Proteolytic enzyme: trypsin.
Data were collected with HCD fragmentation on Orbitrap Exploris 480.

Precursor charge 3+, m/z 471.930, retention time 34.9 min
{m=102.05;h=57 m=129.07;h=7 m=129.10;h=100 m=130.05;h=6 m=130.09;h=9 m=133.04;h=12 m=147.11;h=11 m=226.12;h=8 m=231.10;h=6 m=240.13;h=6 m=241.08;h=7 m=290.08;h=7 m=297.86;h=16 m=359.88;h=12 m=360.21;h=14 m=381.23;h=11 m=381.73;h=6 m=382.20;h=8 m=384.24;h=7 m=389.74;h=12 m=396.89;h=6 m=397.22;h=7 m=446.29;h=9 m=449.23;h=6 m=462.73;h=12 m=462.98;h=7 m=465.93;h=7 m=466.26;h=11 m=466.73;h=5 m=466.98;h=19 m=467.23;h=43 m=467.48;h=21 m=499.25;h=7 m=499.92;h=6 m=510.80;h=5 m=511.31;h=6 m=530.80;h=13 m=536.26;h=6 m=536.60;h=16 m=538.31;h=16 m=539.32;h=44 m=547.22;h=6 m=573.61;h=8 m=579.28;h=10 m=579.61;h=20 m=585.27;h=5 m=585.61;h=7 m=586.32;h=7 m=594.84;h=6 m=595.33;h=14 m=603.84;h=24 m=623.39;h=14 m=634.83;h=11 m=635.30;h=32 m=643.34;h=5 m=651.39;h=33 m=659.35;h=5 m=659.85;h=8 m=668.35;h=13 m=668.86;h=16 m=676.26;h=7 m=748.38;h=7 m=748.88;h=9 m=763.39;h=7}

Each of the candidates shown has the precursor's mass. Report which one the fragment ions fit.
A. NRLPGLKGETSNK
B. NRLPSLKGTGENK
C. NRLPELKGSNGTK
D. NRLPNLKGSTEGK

A

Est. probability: 99%
Fragment ions: 102.05: imm(E); 129.10: y1-H2O; 130.09: y1-NH3; 147.11: y1; 382.20: y7 2+; 384.24: b3; 449.23: y4; 465.93: precursor-H2O 3+; 466.26: precursor-NH3 3+; 538.31: b5; 623.39: a6; 635.30: y6; 651.39: b6; 763.39: y7